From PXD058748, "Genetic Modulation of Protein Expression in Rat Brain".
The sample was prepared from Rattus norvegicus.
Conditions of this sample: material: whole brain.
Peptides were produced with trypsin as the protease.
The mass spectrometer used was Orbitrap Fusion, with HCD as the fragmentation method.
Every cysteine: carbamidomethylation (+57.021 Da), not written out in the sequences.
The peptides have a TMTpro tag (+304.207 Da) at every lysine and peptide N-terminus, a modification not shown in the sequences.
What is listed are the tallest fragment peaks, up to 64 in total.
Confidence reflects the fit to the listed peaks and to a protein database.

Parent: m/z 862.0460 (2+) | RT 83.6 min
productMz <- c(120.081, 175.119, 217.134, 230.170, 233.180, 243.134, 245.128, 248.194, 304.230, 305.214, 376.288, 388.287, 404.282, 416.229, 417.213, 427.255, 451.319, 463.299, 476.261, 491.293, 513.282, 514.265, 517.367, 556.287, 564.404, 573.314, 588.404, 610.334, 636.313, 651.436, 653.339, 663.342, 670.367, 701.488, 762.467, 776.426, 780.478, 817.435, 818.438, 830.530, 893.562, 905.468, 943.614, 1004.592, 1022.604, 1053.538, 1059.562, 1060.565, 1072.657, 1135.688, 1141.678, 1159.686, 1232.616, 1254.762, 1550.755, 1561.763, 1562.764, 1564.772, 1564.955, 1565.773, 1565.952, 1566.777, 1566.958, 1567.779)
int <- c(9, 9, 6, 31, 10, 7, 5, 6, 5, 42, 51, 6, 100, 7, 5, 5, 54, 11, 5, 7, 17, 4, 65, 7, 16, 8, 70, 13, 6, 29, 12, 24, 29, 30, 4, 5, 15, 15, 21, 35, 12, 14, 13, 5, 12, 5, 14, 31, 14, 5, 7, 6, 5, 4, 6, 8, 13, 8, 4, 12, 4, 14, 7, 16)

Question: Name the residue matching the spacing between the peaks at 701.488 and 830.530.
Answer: The observed gap, 129.042, agrees with the residue mass of glutamate (E), 129.043.

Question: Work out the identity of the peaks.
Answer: 451.319 y1, 564.404 y2, 651.436 y3, 780.478 y4, 893.562 y5, 1022.604 y6, 1135.688 y7, 404.282 b1, 517.367 b2, 588.404 b3, 701.488 b4, 830.530 b5, 943.614 b6, 1072.657 b7, 1159.686 b8, 762.467 y4-H2O, 1004.592 y6-H2O, 1141.678 b8-H2O, 1254.762 b9-H2O, 376.288 a1, 243.134 int. IE, 427.255 int. LAIE, 305.214 whole tag

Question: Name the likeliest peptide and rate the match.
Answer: {"VLAIELESLK": "99%"}
Probably co-isolated: WGDIEFPPPFGR (2+), giving 175.119 y1, 476.261 y4, 573.314 y5, 663.342 b3, 670.367 y6, 776.426 b4, 817.435 y7, 905.468 b5, 1059.562 y9